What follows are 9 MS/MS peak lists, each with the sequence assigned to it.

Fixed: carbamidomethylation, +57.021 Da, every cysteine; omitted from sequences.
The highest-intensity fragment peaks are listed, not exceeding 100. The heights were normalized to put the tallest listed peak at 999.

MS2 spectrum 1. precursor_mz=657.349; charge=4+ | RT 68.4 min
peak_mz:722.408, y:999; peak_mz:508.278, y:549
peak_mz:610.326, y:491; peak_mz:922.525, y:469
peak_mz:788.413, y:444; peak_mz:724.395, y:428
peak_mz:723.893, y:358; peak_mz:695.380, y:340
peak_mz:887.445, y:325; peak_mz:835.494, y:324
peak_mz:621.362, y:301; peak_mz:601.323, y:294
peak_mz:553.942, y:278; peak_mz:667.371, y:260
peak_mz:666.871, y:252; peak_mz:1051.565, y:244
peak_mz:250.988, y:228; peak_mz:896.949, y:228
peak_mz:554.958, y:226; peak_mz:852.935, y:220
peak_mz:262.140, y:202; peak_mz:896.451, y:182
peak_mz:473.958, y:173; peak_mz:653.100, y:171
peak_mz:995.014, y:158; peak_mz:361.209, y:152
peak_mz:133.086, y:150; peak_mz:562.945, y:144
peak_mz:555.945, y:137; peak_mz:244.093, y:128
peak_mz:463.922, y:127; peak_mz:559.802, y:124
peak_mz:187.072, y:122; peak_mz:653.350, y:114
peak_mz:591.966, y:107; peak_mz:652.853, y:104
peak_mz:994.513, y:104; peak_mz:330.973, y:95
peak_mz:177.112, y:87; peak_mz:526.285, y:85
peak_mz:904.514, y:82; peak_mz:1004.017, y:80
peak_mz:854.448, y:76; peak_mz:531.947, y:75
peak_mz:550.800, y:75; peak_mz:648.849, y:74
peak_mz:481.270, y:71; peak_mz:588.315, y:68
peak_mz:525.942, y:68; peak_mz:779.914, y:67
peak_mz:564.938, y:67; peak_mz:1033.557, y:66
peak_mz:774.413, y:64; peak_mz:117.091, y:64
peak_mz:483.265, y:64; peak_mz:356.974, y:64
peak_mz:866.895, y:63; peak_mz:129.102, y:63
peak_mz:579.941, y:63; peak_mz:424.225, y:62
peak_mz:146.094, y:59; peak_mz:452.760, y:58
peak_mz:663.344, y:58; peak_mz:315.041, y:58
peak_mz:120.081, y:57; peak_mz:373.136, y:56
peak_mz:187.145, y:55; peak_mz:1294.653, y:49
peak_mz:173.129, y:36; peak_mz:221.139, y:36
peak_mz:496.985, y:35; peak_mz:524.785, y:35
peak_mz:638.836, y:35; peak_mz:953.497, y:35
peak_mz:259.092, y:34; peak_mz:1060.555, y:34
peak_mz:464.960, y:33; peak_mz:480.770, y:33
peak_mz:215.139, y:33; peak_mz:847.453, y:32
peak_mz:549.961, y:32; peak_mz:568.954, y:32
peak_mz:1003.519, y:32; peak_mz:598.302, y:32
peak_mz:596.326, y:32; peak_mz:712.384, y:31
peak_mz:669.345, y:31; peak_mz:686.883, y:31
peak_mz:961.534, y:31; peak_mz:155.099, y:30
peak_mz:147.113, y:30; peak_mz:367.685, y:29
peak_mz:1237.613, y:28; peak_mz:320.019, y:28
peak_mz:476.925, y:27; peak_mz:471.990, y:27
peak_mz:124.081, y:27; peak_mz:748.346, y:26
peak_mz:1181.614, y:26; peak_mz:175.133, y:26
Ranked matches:
* KYGTHFLLSATLGGEESLTIFVDK (0.99)
What each peak is: 120.081 = immonium F; 129.102 = y1-H2O; 147.113 = y1; 187.072 = internal GE; 187.145 = internal TL-CO; 215.139 = internal TL; 244.093 = internal GGE; 259.092 = internal EE; 262.140 = y2; 361.209 = y3; 367.685 = b6²⁺; 373.136 = internal GGEE; 424.225 = b7²⁺; 452.760 = y8-H2O²⁺; 463.922 = b13³⁺; 480.770 = b8²⁺; 508.278 = y4; 525.942 = b15³⁺; 526.285 = y9²⁺; 550.800 = b10-H2O²⁺; 559.802 = b10²⁺; 568.954 = b16³⁺; 601.323 = b11-H2O²⁺; 610.326 = b11²⁺; 621.362 = y5; 652.853 = p-H2O⁴⁺; 653.100 = p-NH3⁴⁺; 653.350 = p-NH3⁴⁺ M+1; 666.871 = b12²⁺; 667.371 = b12²⁺ M+1; 669.345 = b19³⁺; 695.380 = b13²⁺; 722.408 = y6; 723.893 = b14²⁺; 724.395 = b14²⁺ M+1; 788.413 = b15²⁺; 835.494 = y7; 847.453 = b7; 852.935 = b16²⁺; 887.445 = b17-H2O²⁺; 896.451 = b17²⁺; 896.949 = b17²⁺ M+1; 904.514 = y8-H2O; 922.525 = y8; 994.513 = b19-H2O²⁺; 995.014 = b19-NH3²⁺; 1003.519 = b19²⁺; 1033.557 = y9-H2O; 1051.565 = y9; 1294.653 = y12

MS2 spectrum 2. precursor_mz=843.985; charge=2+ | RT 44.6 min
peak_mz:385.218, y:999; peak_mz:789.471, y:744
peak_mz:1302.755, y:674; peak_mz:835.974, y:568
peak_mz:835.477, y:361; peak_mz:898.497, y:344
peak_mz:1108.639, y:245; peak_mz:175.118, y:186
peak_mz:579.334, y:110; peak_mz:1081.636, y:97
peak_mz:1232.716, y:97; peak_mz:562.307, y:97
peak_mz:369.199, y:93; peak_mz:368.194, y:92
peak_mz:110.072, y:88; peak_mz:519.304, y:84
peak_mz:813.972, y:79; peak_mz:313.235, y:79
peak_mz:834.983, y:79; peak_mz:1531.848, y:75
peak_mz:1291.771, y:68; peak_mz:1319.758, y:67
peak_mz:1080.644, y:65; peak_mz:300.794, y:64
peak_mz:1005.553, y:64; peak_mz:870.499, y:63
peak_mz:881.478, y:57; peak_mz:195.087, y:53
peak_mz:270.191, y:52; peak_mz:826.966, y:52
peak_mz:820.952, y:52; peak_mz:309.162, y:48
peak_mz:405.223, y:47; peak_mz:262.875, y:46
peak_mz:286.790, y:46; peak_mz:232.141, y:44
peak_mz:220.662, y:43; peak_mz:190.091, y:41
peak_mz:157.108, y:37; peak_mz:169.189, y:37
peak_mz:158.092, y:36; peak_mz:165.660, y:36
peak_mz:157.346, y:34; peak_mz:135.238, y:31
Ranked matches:
* RLDALLSEPIPIHGR (0.99)
What each peak is: 110.072 = immonium H; 157.108 = y1-H2O; 158.092 = y1-NH3; 175.118 = y1; 195.087 = internal HG; 232.141 = y2; 270.191 = b2; 368.194 = b3-NH3; 369.199 = y3; 385.218 = b3; 405.223 = internal PIHG; 562.307 = y5-NH3; 579.334 = y5; 789.471 = y7; 834.983 = p-H2O²⁺; 835.477 = p-NH3²⁺; 835.974 = p-NH3²⁺ M+1; 870.499 = a8; 881.478 = b8-NH3; 898.497 = b8; 1005.553 = y9; 1080.644 = a10; 1108.639 = b10; 1302.755 = y12

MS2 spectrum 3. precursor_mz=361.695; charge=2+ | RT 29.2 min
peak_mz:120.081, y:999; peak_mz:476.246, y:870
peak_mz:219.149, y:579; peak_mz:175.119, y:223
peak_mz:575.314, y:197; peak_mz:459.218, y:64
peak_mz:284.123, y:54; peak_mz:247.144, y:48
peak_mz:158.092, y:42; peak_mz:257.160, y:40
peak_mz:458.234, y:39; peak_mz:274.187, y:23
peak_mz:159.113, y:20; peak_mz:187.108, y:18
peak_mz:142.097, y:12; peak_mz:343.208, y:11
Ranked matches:
* FVDSVR (0.95)
What each peak is: 120.081 = immonium F; 158.092 = y1-NH3; 159.113 = internal SV-CO; 175.119 = y1; 187.108 = internal SV; 219.149 = a2; 247.144 = b2; 257.160 = y2-NH3; 274.187 = y2; 343.208 = y3-H2O; 458.234 = y4-H2O; 459.218 = y4-NH3; 476.246 = y4; 575.314 = y5

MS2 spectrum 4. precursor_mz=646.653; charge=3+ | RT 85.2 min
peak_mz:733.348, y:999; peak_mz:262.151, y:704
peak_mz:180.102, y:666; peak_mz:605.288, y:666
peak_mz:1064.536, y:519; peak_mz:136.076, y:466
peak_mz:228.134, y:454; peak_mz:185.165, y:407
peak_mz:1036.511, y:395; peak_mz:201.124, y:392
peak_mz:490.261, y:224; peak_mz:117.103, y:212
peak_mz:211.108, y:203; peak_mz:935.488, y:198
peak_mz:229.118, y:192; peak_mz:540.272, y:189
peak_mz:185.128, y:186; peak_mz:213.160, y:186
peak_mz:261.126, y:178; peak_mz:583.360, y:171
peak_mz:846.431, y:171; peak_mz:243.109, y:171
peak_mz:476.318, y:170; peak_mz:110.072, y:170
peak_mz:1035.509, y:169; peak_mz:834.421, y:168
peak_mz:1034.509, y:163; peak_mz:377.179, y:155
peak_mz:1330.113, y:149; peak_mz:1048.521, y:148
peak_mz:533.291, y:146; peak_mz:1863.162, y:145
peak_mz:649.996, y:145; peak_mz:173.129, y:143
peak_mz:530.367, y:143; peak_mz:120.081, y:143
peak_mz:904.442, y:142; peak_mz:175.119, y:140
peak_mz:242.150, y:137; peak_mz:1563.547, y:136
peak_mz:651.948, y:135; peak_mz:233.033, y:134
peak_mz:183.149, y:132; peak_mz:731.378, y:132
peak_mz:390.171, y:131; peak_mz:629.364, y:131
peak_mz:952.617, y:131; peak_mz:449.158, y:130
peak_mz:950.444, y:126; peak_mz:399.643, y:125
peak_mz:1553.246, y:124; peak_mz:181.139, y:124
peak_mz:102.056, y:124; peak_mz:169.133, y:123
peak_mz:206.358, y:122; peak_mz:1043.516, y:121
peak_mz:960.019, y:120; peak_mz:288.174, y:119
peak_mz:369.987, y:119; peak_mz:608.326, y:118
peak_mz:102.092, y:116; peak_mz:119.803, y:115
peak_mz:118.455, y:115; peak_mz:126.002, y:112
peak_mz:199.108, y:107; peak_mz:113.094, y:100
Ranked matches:
* LSSSQGTIETSLQDIDSR at M+1 (0.90)
What each peak is: 102.056 = immonium E; 173.129 = a2; 175.119 = y1; 201.124 = b2; 262.151 = y2; 377.179 = y3; 490.261 = y4; 605.288 = y5; 733.348 = y6; 846.431 = y7; 1034.509 = y9; 1035.509 = y9 M+1

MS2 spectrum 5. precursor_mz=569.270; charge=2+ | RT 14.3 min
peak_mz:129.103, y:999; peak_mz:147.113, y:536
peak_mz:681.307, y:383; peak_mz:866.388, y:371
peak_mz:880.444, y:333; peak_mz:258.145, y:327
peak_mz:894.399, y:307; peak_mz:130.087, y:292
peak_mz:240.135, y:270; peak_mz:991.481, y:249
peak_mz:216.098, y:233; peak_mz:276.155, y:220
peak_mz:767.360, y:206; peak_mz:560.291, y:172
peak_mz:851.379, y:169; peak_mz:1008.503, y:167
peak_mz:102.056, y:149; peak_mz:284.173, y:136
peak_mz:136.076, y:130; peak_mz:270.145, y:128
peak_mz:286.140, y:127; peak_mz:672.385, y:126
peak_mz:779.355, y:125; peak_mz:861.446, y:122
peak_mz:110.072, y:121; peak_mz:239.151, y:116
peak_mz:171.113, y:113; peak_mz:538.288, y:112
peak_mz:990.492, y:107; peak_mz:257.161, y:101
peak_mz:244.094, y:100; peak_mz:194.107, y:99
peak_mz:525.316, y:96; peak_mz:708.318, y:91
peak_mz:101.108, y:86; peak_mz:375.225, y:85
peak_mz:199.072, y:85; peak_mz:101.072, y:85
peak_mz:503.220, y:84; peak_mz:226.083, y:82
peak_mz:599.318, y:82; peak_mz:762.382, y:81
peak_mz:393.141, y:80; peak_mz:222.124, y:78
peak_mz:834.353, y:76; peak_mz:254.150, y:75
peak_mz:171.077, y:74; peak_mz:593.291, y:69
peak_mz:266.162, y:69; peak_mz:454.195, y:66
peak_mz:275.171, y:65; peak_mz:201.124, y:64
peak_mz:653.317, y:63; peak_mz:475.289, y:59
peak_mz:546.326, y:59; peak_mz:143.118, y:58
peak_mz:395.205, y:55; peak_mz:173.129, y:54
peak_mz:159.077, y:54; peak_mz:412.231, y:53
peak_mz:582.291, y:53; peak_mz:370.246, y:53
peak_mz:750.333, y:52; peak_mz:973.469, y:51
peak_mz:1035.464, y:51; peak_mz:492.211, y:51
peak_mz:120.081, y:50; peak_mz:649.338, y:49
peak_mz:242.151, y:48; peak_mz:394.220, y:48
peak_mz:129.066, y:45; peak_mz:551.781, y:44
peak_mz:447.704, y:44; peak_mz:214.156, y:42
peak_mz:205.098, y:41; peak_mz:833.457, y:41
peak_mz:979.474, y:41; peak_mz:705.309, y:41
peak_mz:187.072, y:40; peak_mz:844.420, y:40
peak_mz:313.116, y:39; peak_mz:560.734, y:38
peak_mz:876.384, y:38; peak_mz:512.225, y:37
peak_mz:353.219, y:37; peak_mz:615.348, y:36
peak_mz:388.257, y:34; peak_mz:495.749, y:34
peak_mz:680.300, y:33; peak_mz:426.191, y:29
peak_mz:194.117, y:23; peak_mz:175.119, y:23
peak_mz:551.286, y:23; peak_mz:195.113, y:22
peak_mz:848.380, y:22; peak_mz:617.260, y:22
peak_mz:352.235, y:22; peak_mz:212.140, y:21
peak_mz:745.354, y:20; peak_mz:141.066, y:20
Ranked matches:
* EQINN(+0.98)YVEK (0.90)
What each peak is: 101.072 = immonium Q; 101.108 = immonium K; 102.056 = a1; 129.103 = y1-H2O; 130.087 = y1-NH3; 136.076 = immonium Y; 147.113 = y1; 258.145 = y2-H2O; 276.155 = y2; 375.225 = y3; 393.141 = internal NN(+0.98)Y; 492.211 = internal NN(+0.98)YV; 495.749 = y8-H2O²⁺; 538.288 = y4; 653.317 = y5; 750.333 = y6-NH3; 767.360 = y6; 880.444 = y7; 990.492 = y8-H2O; 991.481 = y8-NH3; 1008.503 = y8

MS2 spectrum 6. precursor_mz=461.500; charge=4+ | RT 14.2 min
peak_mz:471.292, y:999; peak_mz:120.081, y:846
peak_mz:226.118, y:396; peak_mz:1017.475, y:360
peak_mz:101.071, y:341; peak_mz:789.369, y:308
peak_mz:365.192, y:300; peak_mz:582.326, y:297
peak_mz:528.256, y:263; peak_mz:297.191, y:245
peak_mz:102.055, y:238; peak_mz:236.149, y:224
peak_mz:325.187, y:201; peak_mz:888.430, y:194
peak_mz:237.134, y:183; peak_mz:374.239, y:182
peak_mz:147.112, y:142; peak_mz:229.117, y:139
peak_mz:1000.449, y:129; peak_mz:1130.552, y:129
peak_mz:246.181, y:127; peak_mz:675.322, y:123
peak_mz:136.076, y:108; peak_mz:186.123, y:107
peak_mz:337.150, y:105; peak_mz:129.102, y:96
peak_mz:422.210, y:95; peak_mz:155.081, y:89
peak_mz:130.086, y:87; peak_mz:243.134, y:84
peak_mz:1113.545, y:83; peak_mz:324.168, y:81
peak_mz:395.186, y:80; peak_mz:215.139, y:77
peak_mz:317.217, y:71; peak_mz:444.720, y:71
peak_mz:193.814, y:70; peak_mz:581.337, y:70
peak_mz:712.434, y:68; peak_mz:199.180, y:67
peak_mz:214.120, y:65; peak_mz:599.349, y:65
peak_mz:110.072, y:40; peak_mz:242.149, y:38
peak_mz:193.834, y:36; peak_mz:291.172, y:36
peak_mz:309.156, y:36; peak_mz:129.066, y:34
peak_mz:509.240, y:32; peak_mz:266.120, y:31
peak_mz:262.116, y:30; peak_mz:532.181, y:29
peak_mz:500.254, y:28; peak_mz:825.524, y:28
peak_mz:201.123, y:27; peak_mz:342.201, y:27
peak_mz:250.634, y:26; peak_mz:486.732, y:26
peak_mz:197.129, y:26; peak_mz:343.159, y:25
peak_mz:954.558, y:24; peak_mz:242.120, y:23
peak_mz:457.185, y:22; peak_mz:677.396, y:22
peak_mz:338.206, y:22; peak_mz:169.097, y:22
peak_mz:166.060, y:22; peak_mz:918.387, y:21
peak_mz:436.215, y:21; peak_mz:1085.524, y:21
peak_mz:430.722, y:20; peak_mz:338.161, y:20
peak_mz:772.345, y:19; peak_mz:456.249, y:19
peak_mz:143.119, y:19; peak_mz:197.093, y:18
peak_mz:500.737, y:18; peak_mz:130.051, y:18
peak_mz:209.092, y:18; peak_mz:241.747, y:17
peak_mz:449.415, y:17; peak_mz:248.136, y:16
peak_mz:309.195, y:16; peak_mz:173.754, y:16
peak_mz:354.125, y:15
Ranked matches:
* VHQYFNVELIQPGAVK at M+1 (0.90)
What each peak is: 101.071 = immonium Q; 102.055 = immonium E; 110.072 = immonium H; 120.081 = immonium F; 129.066 = internal GA; 129.102 = y1-H2O; 130.086 = y1-NH3; 136.076 = immonium Y; 147.112 = y1; 155.081 = internal PG; 186.123 = internal NV-CO; 201.123 = internal VE-CO; 214.120 = internal NV; 215.139 = internal EL-CO; 226.118 = internal QP; 229.117 = internal VE; 236.149 = y5²⁺; 237.134 = b2; 242.149 = internal IQ; 243.134 = internal EL; 246.181 = y2; 262.116 = internal FN; 317.217 = y3; 325.187 = internal PGAV; 342.201 = internal VEL; 343.159 = internal NVE; 365.192 = b3; 374.239 = y4; 395.186 = b6²⁺; 444.720 = b7²⁺; 471.292 = y5; 509.240 = b8²⁺; 528.256 = b4; 582.326 = y6-NH3; 599.349 = y6; 675.322 = b5; 712.434 = y7; 772.345 = b6-NH3; 789.369 = b6; 825.524 = y8; 888.430 = b7; 954.558 = y9; 1000.449 = b8-NH3; 1017.475 = b8; 1130.552 = b9

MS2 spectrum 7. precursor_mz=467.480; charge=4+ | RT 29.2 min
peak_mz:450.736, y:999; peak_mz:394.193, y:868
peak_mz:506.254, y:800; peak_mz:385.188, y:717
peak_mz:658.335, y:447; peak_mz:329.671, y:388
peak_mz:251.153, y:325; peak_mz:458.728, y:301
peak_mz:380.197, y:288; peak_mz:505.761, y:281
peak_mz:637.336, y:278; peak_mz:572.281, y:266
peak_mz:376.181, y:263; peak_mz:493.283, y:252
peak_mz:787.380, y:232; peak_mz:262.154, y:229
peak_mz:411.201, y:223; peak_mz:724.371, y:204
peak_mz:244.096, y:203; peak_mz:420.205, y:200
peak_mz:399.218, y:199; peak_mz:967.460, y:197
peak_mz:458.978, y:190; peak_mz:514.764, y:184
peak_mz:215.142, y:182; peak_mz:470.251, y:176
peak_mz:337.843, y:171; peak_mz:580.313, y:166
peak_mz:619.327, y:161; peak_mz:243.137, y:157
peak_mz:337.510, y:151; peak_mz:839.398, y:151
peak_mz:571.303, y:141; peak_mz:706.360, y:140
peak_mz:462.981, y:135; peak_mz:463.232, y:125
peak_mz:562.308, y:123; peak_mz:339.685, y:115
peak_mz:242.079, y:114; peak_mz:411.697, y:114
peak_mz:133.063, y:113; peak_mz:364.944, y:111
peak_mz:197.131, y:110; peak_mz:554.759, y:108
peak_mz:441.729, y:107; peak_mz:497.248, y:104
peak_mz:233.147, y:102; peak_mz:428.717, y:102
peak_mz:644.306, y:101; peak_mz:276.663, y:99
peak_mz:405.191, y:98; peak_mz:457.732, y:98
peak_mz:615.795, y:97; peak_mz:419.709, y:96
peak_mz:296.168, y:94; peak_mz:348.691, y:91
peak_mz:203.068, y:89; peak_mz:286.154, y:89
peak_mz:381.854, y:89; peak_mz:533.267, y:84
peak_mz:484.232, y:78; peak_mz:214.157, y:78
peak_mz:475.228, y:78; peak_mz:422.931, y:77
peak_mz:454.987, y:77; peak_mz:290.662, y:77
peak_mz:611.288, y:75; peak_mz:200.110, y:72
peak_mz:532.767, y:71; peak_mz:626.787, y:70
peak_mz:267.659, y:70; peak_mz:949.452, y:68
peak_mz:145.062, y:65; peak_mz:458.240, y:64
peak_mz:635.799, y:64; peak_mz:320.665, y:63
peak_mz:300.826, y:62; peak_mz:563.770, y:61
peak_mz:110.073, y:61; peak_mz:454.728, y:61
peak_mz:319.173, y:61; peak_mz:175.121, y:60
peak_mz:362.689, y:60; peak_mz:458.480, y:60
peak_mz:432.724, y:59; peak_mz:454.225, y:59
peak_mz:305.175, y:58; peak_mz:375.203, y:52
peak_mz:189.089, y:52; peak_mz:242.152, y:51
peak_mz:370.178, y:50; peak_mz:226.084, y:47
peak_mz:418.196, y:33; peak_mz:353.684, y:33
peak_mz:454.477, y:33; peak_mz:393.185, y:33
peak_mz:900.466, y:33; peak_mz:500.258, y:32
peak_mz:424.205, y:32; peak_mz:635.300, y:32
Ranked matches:
* LHQ(+0.98)LSGSDQLESTAHSR (0.98)
What each peak is: 110.073 = immonium H; 145.062 = internal SG; 175.121 = y1; 189.089 = internal ST; 200.110 = y3²⁺; 203.068 = internal SD; 214.157 = internal QL-CO; 215.142 = internal Q(+0.98)L-CO; 242.152 = internal QL; 243.137 = internal Q(+0.98)L; 244.096 = internal DQ; 251.153 = b2; 262.154 = y2; 286.154 = y5²⁺; 290.662 = b5²⁺; 300.826 = y8³⁺; 319.173 = b6²⁺; 320.665 = y6-H2O²⁺; 329.671 = y6²⁺; 353.684 = b7-H2O²⁺; 362.689 = b7²⁺; 380.197 = b3; 381.854 = y10³⁺; 385.188 = y7-H2O²⁺; 394.193 = y7²⁺; 399.218 = y3; 411.201 = b8-H2O²⁺; 420.205 = b8²⁺; 441.729 = y8-H2O²⁺; 450.736 = y8²⁺; 462.981 = p-H2O⁴⁺; 463.232 = p-NH3⁴⁺; 470.251 = y4; 475.228 = b9-H2O²⁺; 484.232 = b9²⁺; 493.283 = b4; 505.761 = y9-H2O²⁺; 506.254 = y9-NH3²⁺; 514.764 = y9²⁺; 562.308 = b5-H2O; 563.770 = y10-NH3²⁺; 571.303 = y5; 572.281 = y10²⁺; 580.313 = b5; 615.795 = y11²⁺; 619.327 = b6-H2O; 635.300 = y12-H2O²⁺; 635.799 = y12-NH3²⁺; 637.336 = b6; 644.306 = y12²⁺; 658.335 = y6; 706.360 = b7-H2O; 724.371 = b7; 787.380 = y7; 839.398 = b8; 900.466 = y8; 949.452 = b9-H2O; 967.460 = b9

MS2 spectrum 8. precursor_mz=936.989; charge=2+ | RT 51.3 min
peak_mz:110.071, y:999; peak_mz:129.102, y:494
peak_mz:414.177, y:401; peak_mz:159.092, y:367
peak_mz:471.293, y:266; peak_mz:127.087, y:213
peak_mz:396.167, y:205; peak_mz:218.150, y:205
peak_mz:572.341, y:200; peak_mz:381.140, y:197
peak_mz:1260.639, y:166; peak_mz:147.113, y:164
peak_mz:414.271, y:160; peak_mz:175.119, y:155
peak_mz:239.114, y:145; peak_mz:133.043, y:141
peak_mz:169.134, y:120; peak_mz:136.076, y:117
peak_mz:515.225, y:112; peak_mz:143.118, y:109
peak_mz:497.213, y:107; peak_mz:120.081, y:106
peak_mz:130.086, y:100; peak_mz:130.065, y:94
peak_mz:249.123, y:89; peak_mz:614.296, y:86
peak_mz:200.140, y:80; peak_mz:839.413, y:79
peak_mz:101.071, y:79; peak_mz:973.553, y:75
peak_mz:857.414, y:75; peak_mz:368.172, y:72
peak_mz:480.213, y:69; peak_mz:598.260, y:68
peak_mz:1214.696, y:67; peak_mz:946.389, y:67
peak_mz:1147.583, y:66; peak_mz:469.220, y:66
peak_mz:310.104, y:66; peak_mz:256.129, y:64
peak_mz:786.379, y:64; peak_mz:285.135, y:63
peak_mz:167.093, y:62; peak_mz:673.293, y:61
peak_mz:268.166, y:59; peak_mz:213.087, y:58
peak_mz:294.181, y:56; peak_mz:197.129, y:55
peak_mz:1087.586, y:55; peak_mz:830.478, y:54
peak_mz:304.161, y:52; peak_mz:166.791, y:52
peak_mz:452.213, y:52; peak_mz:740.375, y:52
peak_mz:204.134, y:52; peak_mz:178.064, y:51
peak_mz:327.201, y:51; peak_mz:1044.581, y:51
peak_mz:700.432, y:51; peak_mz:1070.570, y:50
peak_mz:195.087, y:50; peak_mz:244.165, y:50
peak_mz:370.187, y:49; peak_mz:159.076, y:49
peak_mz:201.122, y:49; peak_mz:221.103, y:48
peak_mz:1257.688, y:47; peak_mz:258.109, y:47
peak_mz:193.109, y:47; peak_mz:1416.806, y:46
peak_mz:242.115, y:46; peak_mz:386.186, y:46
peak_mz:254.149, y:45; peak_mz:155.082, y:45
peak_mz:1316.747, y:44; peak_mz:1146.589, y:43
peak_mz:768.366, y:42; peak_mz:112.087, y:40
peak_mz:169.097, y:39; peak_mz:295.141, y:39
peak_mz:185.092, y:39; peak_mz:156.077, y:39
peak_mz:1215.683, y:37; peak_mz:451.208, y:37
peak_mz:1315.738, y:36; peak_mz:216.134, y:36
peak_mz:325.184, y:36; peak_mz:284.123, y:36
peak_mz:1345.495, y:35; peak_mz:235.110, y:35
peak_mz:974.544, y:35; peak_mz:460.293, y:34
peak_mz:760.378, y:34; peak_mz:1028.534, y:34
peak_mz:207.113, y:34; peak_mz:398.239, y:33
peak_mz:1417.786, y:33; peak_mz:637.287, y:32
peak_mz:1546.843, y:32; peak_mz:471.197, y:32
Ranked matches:
* EFHTTGLAWSK(+43.01)TGPVAK (0.99)
What each peak is: 110.071 = immonium H; 120.081 = immonium F; 127.087 = internal GP-CO; 129.102 = y1-H2O; 130.086 = y1-NH3; 147.113 = y1; 155.082 = internal GP; 159.076 = internal TG; 159.092 = immonium W; 169.134 = internal PV-CO; 197.129 = internal PV; 200.140 = y2-H2O; 201.122 = y2-NH3; 218.150 = y2; 221.103 = internal HT-H2O; 239.114 = internal HT; 249.123 = a2; 254.149 = internal GPV; 256.129 = internal TGP; 268.166 = internal PVA; 285.135 = internal FH; 325.184 = internal GPVA; 386.186 = a3; 396.167 = b3-H2O; 414.177 = b3; 414.271 = y4; 471.293 = y5; 497.213 = b4-H2O; 515.225 = b4; 572.341 = y6; 598.260 = b5-H2O; 673.293 = b6; 768.366 = b7-H2O; 786.379 = b7; 830.478 = y8; 839.413 = b8-H2O; 857.414 = b8; 1070.570 = y10-NH3; 1087.586 = y10; 1257.688 = y12

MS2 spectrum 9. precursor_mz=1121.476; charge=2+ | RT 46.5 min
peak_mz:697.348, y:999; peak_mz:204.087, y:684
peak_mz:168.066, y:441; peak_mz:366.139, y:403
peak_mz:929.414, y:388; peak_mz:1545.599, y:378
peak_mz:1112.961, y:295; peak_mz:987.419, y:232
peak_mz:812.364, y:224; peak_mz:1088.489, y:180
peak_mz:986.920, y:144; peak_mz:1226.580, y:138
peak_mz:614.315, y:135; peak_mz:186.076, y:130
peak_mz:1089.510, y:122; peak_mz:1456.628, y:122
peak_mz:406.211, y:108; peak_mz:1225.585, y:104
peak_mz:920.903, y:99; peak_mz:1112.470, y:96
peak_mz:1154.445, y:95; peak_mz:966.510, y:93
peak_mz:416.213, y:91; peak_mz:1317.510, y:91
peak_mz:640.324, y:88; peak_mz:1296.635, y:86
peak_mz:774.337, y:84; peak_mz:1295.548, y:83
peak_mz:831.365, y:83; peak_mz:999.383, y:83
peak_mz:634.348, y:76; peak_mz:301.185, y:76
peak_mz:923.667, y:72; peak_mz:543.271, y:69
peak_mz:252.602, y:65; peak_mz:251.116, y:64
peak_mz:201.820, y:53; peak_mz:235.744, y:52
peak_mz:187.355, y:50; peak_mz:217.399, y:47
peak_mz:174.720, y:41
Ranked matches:
* GPDN(+0.98)CIQCAHYIDGPHCVK (0.95)
What each peak is: 406.211 = y3; 543.271 = y4; 640.324 = y5; 697.348 = y6; 812.364 = y7; 920.903 = y15-NH3²⁺; 929.414 = y15²⁺; 986.920 = y16²⁺; 987.419 = y16²⁺ M+1; 999.383 = b9-H2O; 1112.470 = p-H2O²⁺; 1112.961 = p-NH3²⁺; 1154.445 = b10; 1225.585 = y10; 1226.580 = y10 M+1; 1296.635 = y11; 1317.510 = b11; 1456.628 = y12; 1545.599 = b13

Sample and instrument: The biological source of the sample is Homo sapiens. For digestion, trypsin was used. Fragmentation used: HCD.